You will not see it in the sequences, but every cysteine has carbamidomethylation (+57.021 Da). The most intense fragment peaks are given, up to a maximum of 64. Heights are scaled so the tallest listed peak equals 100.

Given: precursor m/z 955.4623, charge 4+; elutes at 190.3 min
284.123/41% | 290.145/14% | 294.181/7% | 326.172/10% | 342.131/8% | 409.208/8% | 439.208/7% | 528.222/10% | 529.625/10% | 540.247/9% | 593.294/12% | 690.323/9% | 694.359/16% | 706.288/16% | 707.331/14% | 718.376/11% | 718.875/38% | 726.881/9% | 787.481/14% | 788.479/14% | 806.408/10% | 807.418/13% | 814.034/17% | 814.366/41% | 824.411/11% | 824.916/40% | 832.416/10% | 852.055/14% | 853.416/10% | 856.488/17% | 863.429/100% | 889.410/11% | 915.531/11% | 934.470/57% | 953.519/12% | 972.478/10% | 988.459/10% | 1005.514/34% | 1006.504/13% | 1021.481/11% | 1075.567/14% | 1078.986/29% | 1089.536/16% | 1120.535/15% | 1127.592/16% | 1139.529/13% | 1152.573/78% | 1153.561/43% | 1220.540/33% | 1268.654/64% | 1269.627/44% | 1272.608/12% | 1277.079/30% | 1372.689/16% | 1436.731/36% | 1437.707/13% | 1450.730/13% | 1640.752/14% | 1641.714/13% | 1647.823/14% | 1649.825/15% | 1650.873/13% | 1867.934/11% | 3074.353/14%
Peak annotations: 593.294: y5; 707.331: y6 +N; 806.408: y7 +V; 863.429: y8 +G; 934.470: y9 +A; 1005.514: y10 +A; 1152.573: y11 +F; 718.376: y14^2+ +GLI; 832.416: y23^3+; 1647.823: b15; 824.411: b15^2+; 1021.481: b18^2+ +CSF; 1078.986: b19^2+ +D; 1220.540: b22^2+ +PEG; 814.034: b22^3+; 1277.079: b23^2+ +L; 889.410: b24^3+ +I; 690.323: y6-17; 988.459: y10-17; 284.123: PEG internal; 342.131: DPE internal; 706.288: PVCSFD internal; 718.875: y14^2+ M+1; 807.418: y7 M+1; 814.366: b22^3+ M+1; 824.916: b15^2+ M+1
Rank 1: SPNCQGLMHLQGKPVCSFDPEGLIFAAGVNSEMVK picked at isotope +1 (90%)
Monoisotopic mass: 3816.8096 Da
Intensity explained: 53%
Cleavages seen: 14 of 34
Observed mass: 3817.820 Da (M+1 peak)
Residues whose order the peaks leave open: S1-G12, K13-V15, C16-F18, P20-E21, S31-K35

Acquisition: Organism: Homo sapiens. Sample conditions: material: colon mucosa biopsy; clinical group: rheumatoid arthritis, gastrointestinal healthy; method: label-free LC-MS/MS, Q Exactive Plus, positive DDA. Peptides were produced with trypsin as the protease. These are HCD spectra.